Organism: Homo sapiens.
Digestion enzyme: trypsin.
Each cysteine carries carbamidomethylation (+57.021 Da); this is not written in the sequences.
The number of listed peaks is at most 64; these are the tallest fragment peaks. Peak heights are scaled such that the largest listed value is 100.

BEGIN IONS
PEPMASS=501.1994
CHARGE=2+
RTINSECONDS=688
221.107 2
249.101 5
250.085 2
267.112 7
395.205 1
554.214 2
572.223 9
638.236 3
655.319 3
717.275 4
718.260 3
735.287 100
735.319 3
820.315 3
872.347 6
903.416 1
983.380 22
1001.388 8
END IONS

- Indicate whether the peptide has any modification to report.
  Yep: phosphorylation on Y4.

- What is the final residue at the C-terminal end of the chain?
  Y = tyrosine.

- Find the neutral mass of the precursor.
  1000.384 Da, the result of (m/z minus 1.00728) times 2.

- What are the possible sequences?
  {"EHPY[Phospho]GRY": 0.99}

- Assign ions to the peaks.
  y(5) at 735.287; precursor at 1001.388; b(2) at 267.112; y(6) at 872.347; b(2)-H2O at 249.101; b(6) at 820.315; y(5)-NH3 at 718.260; y(4) at 638.236; internal PY[Phospho]GR at 554.214; y(3) at 395.205